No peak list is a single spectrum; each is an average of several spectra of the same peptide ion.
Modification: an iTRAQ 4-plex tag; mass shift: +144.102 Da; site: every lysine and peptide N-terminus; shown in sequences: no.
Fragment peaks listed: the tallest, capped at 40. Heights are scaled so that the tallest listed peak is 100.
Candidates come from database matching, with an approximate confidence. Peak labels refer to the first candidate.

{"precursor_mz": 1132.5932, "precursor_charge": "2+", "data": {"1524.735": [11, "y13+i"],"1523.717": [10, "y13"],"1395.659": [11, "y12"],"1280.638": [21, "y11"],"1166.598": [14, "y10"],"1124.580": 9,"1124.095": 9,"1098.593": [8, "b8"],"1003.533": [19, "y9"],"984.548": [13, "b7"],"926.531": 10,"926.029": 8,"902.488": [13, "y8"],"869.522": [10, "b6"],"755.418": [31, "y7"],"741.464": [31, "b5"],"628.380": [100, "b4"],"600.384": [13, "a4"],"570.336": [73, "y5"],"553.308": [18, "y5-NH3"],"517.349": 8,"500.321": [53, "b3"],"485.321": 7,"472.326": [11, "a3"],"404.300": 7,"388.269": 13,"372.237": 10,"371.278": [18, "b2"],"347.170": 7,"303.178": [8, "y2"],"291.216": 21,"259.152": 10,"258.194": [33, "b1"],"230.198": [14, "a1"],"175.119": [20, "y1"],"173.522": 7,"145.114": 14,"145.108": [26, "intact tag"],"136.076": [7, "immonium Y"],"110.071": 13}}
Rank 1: LLEQIQDNYTFGQPGIQR (confident)
Formula: C98[13C]3H158N27[15N]O31
Explained intensity: 79%
Order not shown by the fragments: G12-Q13, P14-I16

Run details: The sample was taken from Plasmodium falciparum. Precursors were fragmented using HCD.